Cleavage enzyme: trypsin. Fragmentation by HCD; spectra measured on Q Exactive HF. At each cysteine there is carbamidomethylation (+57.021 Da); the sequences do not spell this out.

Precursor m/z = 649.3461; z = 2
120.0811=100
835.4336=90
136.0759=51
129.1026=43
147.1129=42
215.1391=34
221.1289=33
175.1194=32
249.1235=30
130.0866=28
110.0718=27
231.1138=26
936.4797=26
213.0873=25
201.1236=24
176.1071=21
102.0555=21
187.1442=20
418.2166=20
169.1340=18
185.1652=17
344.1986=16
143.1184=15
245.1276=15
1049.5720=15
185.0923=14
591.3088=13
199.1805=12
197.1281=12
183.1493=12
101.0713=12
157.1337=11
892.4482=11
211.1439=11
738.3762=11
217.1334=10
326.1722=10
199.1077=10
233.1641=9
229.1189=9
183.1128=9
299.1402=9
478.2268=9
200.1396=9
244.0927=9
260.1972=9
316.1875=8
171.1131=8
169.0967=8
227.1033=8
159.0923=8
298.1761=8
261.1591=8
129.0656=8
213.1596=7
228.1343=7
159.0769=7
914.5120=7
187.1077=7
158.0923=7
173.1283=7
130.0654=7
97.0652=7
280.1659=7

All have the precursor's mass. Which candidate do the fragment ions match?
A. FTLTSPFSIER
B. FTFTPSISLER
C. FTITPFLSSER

Option C.

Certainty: 99%
Matched peaks:
102.0555,imm E
120.0811,imm F
158.0923,y1-NH3
175.1194,y1
221.1289,a2
231.1138,b2-H2O
249.1235,b2
298.1761,int. TIT-H2O
316.1875,int. TIT
344.1986,b3-H2O
418.2166,y7(2+)
478.2268,y4
591.3088,y5
738.3762,y6
835.4336,y7
936.4797,y8
1049.5720,y9